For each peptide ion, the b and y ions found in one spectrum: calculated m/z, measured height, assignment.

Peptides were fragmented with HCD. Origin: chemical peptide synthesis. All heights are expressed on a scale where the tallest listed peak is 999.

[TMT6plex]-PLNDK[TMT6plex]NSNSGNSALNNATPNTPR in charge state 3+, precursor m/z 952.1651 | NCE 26
272.172 261 y2+
440.307 109 b2+
570.843 217 b6++
584.315 999 y5+
614.359 174 b7++
669.377 999 b4+
671.380 304 b8++
685.363 348 y6+
714.896 217 b9++
743.407 174 b10++
756.400 217 y7+
800.428 348 b11++
843.944 348 b12++
870.443 434 y8+
879.463 739 b13++
936.005 890 b14++
984.486 348 y9+
993.026 282 b15++
1050.048 174 b16++
1085.566 543 b17++
1093.559 782 y19++
1097.570 282 y10+
1136.090 956 b18++
1151.073 152 y20++
1168.607 130 y11+
1340.688 130 b22++

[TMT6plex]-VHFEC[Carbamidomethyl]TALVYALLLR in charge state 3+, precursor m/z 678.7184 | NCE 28
175.119 50 y1+
288.203 30 y2+
371.708 160 b4++
374.739 40 y6++
401.287 80 y3+
424.274 30 y7++
451.723 250 b5++
466.298 80 b2+
502.247 320 b6++
514.371 120 y4+
537.766 999 b7++
585.408 290 y5+
594.308 809 b8++
613.366 40 b3+
643.842 300 b9++
725.374 90 b10++
742.409 70 b4+
748.472 819 y6+
760.892 70 b11++
847.540 480 y7+
960.624 270 y8+
1031.661 150 y9+
1074.524 40 b7+
1187.608 40 b8+
1286.677 30 b9+

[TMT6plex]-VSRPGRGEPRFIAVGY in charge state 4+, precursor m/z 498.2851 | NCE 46
182.081 999 y1+
239.103 310 y2+
286.690 150 b3++
294.854 20 b6+++
329.239 110 b1+
356.875 100 b8+++
363.727 40 b5++
416.271 80 b2+
441.260 310 b10+++
441.777 30 b6++
470.288 90 b7++
490.283 150 b11+++
527.977 170 b12+++
534.809 160 b8++
551.656 50 b13+++
572.372 30 b3+
583.336 90 b9++
734.920 20 b11++
791.462 20 b12++
922.515 20 y8+

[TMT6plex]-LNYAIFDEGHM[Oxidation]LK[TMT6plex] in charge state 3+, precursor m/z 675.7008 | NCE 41
343.254 190 b1+
376.276 539 y1+
387.231 50 y4++
415.741 20 y5++
457.297 410 b2+
489.360 589 y2+
620.361 569 b3+
636.395 100 y3+
691.398 999 b4+
695.354 30 b10++
804.482 500 b5+
951.550 110 b6+
1066.577 340 b7+
1195.620 110 b8+
1252.641 160 b9+

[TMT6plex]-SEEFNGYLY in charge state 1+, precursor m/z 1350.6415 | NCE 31
317.202 120 b1+
446.245 250 b2+
575.287 629 b3+
722.356 390 b4+
836.399 629 b5+
893.420 819 b6+
1056.484 999 b7+
1169.568 450 b8+

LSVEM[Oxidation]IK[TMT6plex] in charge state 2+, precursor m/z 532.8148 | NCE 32
201.123 230 b2+
300.192 30 b3+
376.276 999 y1+
383.223 160 y4++
429.234 60 b4+
432.757 120 y5++
476.273 50 y6++
489.360 669 y2+
576.270 50 b5+
636.395 470 y3+
765.438 390 y4+
864.506 80 y5+
951.538 30 y6+